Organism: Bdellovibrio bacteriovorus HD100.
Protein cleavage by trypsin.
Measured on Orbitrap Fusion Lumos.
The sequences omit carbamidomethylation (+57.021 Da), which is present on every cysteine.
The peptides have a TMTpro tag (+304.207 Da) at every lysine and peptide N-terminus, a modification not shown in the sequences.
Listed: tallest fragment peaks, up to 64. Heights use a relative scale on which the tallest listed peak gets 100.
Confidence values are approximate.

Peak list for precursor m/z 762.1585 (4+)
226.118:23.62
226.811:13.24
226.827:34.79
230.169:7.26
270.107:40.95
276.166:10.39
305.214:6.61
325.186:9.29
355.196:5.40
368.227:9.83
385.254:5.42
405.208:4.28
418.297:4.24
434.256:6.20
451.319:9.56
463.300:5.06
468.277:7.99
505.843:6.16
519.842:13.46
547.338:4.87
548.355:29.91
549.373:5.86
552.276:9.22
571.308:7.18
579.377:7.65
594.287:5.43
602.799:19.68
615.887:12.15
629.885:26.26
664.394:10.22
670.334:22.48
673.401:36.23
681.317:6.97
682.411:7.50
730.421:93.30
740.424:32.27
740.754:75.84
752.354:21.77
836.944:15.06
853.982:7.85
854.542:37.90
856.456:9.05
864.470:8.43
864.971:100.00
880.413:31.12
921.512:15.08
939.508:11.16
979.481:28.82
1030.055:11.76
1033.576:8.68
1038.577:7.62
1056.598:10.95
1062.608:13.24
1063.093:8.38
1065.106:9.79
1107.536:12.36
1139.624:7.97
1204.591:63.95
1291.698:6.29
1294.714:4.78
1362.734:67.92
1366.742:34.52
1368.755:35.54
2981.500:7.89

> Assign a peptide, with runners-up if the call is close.
KTSLGYSNPGDLPQVQAEFETR
Posterior probability: 0.99

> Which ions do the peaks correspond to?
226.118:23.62 PQ internal
226.811:13.24 unknown
226.827:34.79 unknown
230.169:7.26 unknown
270.107:40.95 PGD internal
276.166:10.39 y2
305.214:6.61 tag ion
325.186:9.29 PQV internal
355.196:5.40 unknown
368.227:9.83 unknown
385.254:5.42 unknown
405.208:4.28 y3
418.297:4.24 unknown
434.256:6.20 unknown
451.319:9.56 unknown
463.300:5.06 b3^2
468.277:7.99 unknown
505.843:6.16 unknown
519.842:13.46 b4^2
547.338:4.87 unknown
548.355:29.91 b5^2
549.373:5.86 unknown
552.276:9.22 y4
571.308:7.18 unknown
579.377:7.65 unknown
594.287:5.43 y10-NH3^2
602.799:19.68 y10^2
615.887:12.15 unknown
629.885:26.26 b6^2
664.394:10.22 b7-H2O^2
670.334:22.48 unknown
673.401:36.23 b7^2
681.317:6.97 y5
682.411:7.50 unknown
730.421:93.30 b8^2
740.424:32.27 unknown
740.754:75.84 unknown
752.354:21.77 y6
836.944:15.06 unknown
853.982:7.85 unknown
854.542:37.90 unknown
856.456:9.05 b11-NH3^2
864.470:8.43 unknown
864.971:100.00 b11^2
880.413:31.12 y7
921.512:15.08 b12^2
939.508:11.16 unknown
979.481:28.82 y8
1030.055:11.76 unknown
1033.576:8.68 unknown
1038.577:7.62 unknown
1056.598:10.95 unknown
1062.608:13.24 unknown
1063.093:8.38 unknown
1065.106:9.79 unknown
1107.536:12.36 y9
1139.624:7.97 unknown
1204.591:63.95 y10
1291.698:6.29 unknown
1294.714:4.78 unknown
1362.734:67.92 unknown
1366.742:34.52 unknown
1368.755:35.54 unknown
2981.500:7.89 unknown
Probably mixed in: YSDVGLVTPLR [z=2] - y3 385.25, b3 670.33, y8 854.54, b6 939.51, b7 1038.58, y10 1056.60, b8 1139.62